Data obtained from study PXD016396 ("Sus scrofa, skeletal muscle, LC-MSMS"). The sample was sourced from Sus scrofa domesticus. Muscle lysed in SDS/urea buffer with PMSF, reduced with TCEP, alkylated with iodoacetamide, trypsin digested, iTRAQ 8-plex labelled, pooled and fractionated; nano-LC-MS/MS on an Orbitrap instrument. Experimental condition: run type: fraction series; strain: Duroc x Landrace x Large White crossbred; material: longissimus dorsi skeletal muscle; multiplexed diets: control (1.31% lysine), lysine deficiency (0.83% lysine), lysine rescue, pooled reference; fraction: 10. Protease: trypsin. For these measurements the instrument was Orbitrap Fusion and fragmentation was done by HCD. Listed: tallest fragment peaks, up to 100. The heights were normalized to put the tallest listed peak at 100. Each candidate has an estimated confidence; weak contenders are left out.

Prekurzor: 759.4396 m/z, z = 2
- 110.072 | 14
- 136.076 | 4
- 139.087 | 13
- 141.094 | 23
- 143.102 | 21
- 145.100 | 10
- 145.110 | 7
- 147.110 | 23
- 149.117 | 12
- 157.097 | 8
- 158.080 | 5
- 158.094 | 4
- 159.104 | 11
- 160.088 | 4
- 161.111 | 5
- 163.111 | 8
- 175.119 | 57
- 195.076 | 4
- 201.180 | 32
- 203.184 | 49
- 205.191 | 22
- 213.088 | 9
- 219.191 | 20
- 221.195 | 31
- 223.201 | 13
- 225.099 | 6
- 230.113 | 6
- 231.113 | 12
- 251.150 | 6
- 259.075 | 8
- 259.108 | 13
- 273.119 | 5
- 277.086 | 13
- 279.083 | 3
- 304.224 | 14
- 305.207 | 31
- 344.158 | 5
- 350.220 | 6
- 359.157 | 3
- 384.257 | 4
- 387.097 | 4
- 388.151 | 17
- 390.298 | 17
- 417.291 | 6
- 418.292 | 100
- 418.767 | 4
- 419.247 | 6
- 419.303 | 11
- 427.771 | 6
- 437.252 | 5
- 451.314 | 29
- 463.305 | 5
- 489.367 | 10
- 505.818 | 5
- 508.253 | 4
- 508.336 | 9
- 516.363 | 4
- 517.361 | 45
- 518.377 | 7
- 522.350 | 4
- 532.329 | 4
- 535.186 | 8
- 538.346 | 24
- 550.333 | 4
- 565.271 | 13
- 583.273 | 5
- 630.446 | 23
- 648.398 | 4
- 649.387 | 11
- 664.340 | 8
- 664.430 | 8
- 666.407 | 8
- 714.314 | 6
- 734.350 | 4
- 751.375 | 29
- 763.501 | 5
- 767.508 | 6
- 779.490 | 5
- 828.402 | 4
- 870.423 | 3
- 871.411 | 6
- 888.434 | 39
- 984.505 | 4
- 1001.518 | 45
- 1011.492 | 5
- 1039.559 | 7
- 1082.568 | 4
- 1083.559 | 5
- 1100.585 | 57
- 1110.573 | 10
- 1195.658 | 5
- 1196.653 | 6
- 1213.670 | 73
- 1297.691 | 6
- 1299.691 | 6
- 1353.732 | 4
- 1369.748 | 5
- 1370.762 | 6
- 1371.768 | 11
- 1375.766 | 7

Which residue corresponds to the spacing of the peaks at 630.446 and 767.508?
gap=137.062; residue=histidine (H); residue mass=137.059

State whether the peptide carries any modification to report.
Yes, modified as follows: an iTRAQ 8-plex tag on the N-terminus.

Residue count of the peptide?
Number of residues: 11.

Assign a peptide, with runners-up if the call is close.
[iTRAQ8plex]-LVLHSVGFADR, very strong

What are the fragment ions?
418.292 = b1 | 175.119 = y1 | 1100.585 = y10 | 517.361 = b2 | 1001.518 = y9 | 888.434 = y8 | 751.375 = y7 | 630.446 = b3 | 390.298 = a1 | 110.072 = immonium H | 565.271 = y5 | 489.367 = a2 | 664.340 = y6 | 350.220 = internal-VLH | 871.411 = y8-17 | 427.771 = b5^2 | 767.508 = b4 | 505.818 = b7^2 | 437.252 = internal-VLHS | 1083.559 = y10-17 | 344.158 = y3-17 | 273.119 = y2-17 | 418.767 = b5-18^2 | 158.094 = y1-17 | 1082.568 = y10-18 | 508.253 = y4 | 984.505 = y9-17 | 734.350 = y7-17 | 870.423 = y8-18

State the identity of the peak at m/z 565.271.
The peak at m/z 565.271 belongs to y5, i.e. the last 5 residues (GFADR), charge 1+.

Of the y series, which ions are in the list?
y1, y4, y5, y6, y7, y8, y9 and y10.